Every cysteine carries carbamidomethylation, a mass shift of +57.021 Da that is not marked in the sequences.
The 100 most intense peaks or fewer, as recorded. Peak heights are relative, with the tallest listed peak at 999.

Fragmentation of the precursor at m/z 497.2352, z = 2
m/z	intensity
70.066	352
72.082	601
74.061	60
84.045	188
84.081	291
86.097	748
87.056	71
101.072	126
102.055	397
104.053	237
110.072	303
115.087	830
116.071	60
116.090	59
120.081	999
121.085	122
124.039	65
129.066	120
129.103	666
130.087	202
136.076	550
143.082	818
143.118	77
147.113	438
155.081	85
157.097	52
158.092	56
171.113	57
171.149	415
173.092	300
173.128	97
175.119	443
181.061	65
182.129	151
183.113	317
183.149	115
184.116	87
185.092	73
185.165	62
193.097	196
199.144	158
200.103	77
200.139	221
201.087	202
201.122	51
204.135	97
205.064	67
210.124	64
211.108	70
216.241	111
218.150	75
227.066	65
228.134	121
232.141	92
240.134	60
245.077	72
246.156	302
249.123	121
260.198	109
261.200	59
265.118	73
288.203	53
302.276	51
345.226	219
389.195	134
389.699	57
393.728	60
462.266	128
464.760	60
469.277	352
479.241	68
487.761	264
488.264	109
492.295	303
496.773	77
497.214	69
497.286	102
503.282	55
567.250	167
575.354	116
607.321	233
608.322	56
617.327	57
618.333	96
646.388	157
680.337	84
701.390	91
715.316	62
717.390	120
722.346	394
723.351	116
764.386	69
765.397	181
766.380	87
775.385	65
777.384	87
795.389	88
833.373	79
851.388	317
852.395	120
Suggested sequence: AAEDDFVAR
Confidence: 99%
Modifications: none | Elemental formula: C42H64N12O16 | Calculated monoisotopic mass: 992.4563 Da | Explained intensity: 37% | Bonds covered: 7 of 8 | Organism: Ectocarpus siliculosus | Residues the ladder does not order: none
Assigned peaks: immonium V = 72.082, immonium E-H2O = 84.045, immonium E = 102.055, a(2) = 115.087, a(2)+i = 116.090, immonium F = 120.081, immonium F+i = 121.085, b(2) = 143.082, y(1)-NH3 = 158.092, y(1) = 175.119, y(2) = 246.156, y(3) = 345.226, y(4) = 492.295, y(5) = 607.321, y(5)+i = 608.322, y(6) = 722.346, y(6)+i = 723.351, y(7)-H2O = 833.373, y(7) = 851.388, y(7)+i = 852.395

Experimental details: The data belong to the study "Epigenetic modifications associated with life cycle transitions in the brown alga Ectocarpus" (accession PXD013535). This sample is of Ectocarpus siliculosus origin. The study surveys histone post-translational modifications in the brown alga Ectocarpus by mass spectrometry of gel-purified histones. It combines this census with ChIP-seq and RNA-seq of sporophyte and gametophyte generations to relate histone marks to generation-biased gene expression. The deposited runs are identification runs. The enzyme used for digestion was trypsin. MS/MS on Q Exactive HF-X, fragmentation by HCD.